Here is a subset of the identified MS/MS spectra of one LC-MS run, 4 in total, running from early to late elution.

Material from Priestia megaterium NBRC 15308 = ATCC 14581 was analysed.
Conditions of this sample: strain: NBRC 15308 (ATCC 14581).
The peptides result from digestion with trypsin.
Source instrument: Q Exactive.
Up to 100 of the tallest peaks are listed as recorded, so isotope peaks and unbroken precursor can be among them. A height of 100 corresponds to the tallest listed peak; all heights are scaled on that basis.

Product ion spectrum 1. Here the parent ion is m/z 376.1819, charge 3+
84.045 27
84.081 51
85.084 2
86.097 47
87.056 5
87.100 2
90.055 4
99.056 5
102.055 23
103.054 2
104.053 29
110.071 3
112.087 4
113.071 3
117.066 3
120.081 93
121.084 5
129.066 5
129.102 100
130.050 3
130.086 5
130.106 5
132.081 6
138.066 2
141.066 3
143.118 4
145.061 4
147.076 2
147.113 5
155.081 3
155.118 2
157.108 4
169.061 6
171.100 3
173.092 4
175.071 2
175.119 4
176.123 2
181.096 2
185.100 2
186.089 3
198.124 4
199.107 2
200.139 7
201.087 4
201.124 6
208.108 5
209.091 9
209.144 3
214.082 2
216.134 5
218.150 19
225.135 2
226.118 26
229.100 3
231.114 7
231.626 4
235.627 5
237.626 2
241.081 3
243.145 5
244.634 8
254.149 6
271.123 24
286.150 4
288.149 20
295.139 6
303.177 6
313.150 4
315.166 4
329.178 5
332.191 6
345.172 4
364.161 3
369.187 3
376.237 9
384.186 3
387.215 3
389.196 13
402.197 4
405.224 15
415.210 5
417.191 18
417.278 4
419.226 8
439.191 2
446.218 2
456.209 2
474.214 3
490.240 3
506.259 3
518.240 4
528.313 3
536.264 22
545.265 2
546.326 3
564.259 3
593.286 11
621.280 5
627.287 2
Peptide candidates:
  MREFGSSNKA: secure
Calculated mass: 1125.5237 Da
Precursor mass error: +0.2 ppm
Cleavages seen: 8 of 9
Matched peaks: 120.081 (F immonium); 84.081 (K-NH3 immonium); 104.053 (M immonium); 84.045 (E-H2O immonium); 271.123 (b2-NH3); 102.055 (E immonium); 536.264 (a4); 288.149 (b2); 218.150 (y2); 417.191 (b3); 389.196 (a3); 593.286 (a5); 419.226 (y4); 200.139 (y2-H2O); 332.191 (y3); 201.124 (y2-NH3); 87.056 (N immonium); 121.084 (F immonium iso1); 621.280 (b5); 315.166 (y3-NH3); 112.087 (R-NH3 immonium); 90.055 (y1); 402.197 (y4-NH3); 564.259 (b4); 506.259 (y5); 490.240 (internal REFG); 545.265 (y6-H2O); 85.084 (K-NH3 immonium iso1)

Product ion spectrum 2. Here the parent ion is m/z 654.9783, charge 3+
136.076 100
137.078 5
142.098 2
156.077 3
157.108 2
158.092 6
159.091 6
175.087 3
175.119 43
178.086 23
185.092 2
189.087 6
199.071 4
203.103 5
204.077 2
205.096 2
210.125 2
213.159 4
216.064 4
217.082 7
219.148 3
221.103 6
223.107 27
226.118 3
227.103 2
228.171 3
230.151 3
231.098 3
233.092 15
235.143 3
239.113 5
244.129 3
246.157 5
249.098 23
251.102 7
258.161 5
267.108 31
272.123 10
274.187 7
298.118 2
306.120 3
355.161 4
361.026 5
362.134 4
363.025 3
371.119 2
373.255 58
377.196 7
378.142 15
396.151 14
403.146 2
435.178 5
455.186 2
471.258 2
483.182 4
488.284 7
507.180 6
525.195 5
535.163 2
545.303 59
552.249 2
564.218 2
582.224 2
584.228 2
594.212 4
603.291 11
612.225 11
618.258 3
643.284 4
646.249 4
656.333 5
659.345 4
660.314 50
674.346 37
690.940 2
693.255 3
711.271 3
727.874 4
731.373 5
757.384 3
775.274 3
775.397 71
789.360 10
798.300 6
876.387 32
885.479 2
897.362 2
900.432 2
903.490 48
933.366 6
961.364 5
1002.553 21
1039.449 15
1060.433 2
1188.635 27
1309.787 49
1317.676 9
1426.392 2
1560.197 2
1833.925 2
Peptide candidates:
  YSEEHEWVKTEGDVVR: secure
Calculated mass: 1961.9119 Da
Precursor mass error: +0.6 ppm
Cleavages seen: 14 of 15
Matched peaks: 136.076 (Y immonium); 775.397 (y7); 545.303 (y5); 373.255 (y3); 903.490 (y8); 175.119 (y1); 674.346 (y6); 267.108 (internal EH); 223.107 (a2); 1188.635 (y10); 249.098 (internal EH-H2O); 1002.553 (y9); 378.142 (internal EEH-H2O); 233.092 (b2-H2O); 396.151 (internal EEH); 1317.676 (y11); 217.082 (internal SE); 274.187 (y2); 488.284 (y4); 251.102 (b2); 158.092 (y1-NH3); 159.091 (W immonium); 189.087 (internal SE-CO); 239.113 (internal EH-CO); 525.195 (internal EEHE); 203.103 (internal TE-CO); 961.364 (b7); 137.078 (Y immonium iso1); 483.182 (internal SEEH); 727.874 (y12^2+); 659.345 (y11^2+); 362.134 (b3-H2O); 199.071 (internal SE-H2O); 646.249 (b5); 757.384 (y7-H2O); 228.171 (internal VK); 231.098 (internal TE); 230.151 (internal KT); 885.479 (y8-H2O); 1060.433 (b8); 471.258 (y4-NH3); 900.432 (y15^2+); 157.108 (y1-H2O); 403.146 (internal TEGD)
Apparently also in the isolation window: GDVYSEGPEMAR (2+, m/z 655.79): 246.157 (y2); 272.123 (b3); 377.196 (y3); 603.291 (y5); 660.314 (y6); 789.360 (y7); 876.387 (y8); 1039.449 (y9)

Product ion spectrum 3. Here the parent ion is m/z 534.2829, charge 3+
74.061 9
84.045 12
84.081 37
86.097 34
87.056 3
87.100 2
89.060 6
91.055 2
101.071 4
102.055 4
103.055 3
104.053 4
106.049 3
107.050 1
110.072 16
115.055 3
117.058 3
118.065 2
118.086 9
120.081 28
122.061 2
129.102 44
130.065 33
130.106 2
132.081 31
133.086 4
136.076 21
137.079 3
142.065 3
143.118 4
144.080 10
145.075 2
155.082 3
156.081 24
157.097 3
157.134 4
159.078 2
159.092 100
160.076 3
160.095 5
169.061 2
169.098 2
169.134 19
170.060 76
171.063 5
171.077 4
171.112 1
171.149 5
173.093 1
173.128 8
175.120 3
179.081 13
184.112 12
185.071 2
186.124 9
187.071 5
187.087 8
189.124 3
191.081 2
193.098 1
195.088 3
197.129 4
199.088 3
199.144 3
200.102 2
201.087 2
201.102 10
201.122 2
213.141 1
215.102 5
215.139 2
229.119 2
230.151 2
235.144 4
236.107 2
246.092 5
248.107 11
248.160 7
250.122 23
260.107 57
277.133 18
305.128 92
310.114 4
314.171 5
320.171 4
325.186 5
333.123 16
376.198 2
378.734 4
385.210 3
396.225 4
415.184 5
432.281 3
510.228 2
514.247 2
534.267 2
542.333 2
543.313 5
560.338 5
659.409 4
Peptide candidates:
  SIHGDFTSPVQAITK: probable
Calculated mass: 1599.8257 Da
Precursor mass error: +0.7 ppm
Cleavages seen: 8 of 14
Matched peaks: 129.102 (y1-H2O); 84.081 (K-NH3 immonium); 86.097 (L/I immonium); 120.081 (F immonium); 110.072 (H immonium); 84.045 (Q-NH3 immonium); 74.061 (y1^2+); 173.128 (a2); 248.160 (y2); 543.313 (y5-NH3); 560.338 (y5); 378.734 (y7^2+); 320.171 (b3-H2O); 101.071 (Q immonium); 659.409 (y6); 432.281 (y4); 230.151 (y2-H2O); 542.333 (y5-H2O); 87.100 (L/I immonium iso1); 201.122 (b2); 510.228 (b5); 130.106 (y1-H2O iso1)

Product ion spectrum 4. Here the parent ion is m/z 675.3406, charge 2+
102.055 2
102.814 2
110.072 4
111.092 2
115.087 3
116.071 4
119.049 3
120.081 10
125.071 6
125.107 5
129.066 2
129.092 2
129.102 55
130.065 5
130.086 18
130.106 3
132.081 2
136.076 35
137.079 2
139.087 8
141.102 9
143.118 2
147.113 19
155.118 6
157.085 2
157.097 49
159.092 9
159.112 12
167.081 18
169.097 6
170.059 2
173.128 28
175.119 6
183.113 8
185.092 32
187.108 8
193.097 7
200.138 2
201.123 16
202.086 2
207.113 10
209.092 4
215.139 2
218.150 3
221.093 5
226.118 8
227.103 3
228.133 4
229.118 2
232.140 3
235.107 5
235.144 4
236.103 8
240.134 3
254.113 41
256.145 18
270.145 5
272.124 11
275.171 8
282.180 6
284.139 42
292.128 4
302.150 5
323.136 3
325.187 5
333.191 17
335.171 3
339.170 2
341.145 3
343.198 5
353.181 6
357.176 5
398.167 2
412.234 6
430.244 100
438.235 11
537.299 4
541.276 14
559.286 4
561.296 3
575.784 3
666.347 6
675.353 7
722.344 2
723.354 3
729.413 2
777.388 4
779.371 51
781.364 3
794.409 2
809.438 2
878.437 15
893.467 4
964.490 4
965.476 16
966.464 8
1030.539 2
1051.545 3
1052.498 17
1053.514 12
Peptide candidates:
  LSPSSVGYEPWK: secure
Calculated mass: 1348.6663 Da
Precursor mass error: +0.2 ppm
Cleavages seen: 10 of 11
Matched peaks: 430.244 (y3); 129.102 (y1-H2O); 779.371 (y6); 254.113 (internal SPS-H2O); 136.076 (Y immonium); 173.128 (a2); 147.113 (y1); 130.086 (y1-NH3); 333.191 (y2); 1052.498 (y9); 201.123 (b2); 965.476 (y8); 878.437 (y7); 541.276 (y4-H2O); 272.124 (internal SPS); 159.092 (W immonium); 183.113 (b2-H2O); 412.234 (y3-H2O); 559.286 (y4); 130.106 (y1-H2O iso1); 722.344 (y5); 102.055 (E immonium); 137.079 (Y immonium iso1)
Apparently also in the isolation window: VSLSAVQEVYGAK (2+, m/z 675.87): 187.108 (b2); 218.150 (y2); 275.171 (y3); 438.235 (y4); 537.299 (y5); 666.347 (y6); 893.467 (y8); 1051.545 (y10)